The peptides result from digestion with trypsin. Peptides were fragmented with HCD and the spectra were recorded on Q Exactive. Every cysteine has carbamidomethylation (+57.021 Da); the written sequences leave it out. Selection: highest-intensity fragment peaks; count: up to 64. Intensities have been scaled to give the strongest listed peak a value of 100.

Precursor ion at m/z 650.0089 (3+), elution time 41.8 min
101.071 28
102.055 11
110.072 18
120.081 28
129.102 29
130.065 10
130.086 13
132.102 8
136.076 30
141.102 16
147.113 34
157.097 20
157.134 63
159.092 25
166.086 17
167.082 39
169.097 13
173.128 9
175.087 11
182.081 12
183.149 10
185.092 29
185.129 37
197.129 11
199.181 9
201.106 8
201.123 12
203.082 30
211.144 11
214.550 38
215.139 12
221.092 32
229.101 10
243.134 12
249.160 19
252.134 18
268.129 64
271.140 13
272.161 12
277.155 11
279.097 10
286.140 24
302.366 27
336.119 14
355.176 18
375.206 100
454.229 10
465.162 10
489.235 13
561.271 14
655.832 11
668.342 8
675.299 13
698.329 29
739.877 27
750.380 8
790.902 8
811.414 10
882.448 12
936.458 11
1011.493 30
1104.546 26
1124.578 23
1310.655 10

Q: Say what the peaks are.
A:
  147.113 y1+
  375.206 y3+
  561.271 y5+
  698.329 y6+
  811.414 y7+
  882.448 y8+
  1011.493 y9+
  1124.578 y10+
  1310.655 y11+
  655.832 y11++
  739.877 y13++
  185.129 b2+
  129.102 y1-H2O+
  130.086 y1-NH3+
  157.134 a2+
  268.129 int PST-H2O
  286.140 int PST
  355.176 int PAW
  454.229 int PSTPA
  668.342 int PAWLEA
  102.055 Imm-E
  110.072 Imm-H
  159.092 Imm-W

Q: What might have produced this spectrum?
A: LAPSTPAWLEAIHADPMK (0.99)

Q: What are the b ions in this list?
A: b2.

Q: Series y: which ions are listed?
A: y1, y3, y5, y6, y7, y8, y9, y10, y11 and y13.